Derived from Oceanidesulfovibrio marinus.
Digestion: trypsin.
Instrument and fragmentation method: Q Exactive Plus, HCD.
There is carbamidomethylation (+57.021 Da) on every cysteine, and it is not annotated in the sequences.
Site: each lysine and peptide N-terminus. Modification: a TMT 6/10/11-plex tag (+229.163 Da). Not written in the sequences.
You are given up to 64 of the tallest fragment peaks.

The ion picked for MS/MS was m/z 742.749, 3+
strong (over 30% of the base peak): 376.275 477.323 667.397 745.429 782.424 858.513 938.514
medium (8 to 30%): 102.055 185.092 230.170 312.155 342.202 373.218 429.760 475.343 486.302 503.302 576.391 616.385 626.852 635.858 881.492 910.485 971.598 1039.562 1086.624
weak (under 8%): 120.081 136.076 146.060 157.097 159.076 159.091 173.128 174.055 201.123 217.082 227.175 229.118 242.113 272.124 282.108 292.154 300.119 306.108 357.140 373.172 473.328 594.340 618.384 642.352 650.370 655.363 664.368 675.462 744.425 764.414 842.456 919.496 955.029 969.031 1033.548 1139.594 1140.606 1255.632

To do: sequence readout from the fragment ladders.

From precursor m/z 742.749 and charge 3+, the neutral mass comes to 2225.225 Da.

y series from the C-terminal end, starting value H2O + H+ (19.018):
y1 376.275: +357.257 = K(+229.16)
y2 477.323: +101.048 = T
y3 667.397: +190.074 = W(+3.99)
y4 782.424: +115.027 = D
y5 881.492: +99.068 = V
y6 938.514: +57.022 = G
y7 1039.562: +101.048 = T
y8 1140.606: +101.044 = T
y9 1255.632: +115.026 = D
Gap from the last y ion to MH+: 970.60 = an unassigned stretch

From the N-terminus, the b series, with one proton (1.007) as its origin:
b? 503.302: +502.295 = a gap that fits C(+57.02) + L/I, after taking off the terminal +229.16 (order open)
b? 616.385: +113.083 = L/I
b? 745.429: +129.044 = E
b? 858.513: +113.084 = L/I
b? 971.598: +113.085 = L/I
b? 1086.624: +115.026 = D

So far the sequence reads <502.295>LELLDTTGVDW[+3.9949]TK, with masses in place of the unread parts. Read L as L or I.

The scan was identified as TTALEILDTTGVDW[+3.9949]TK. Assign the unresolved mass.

502.295 Da is [+229.1629]-TTA, whose residues add up to 502.295.
Total: 2225.220 Da calculated, 2225.225 Da from the precursor.

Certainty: 90%
Marked peaks:
102.055,Imm-E
157.097,internal GV
159.076,internal TG
159.091,Imm-W
201.123,internal LD-CO
217.082,internal DT
227.175,internal IL
229.118,internal LD
230.170,cleaved tag
272.124,internal GVD
306.108,internal DW[+3.9949]
342.202,internal ILD
373.172,internal TGVD
376.275,y1
477.323,y2
503.302,b3
616.385,b4
650.370,y3-NH3
667.397,y3
745.429,b5
764.414,y4-H2O
782.424,y4
858.513,b6
881.492,y5
938.514,y6
971.598,b7
1039.562,y7
1086.624,b8
1140.606,y8
1255.632,y9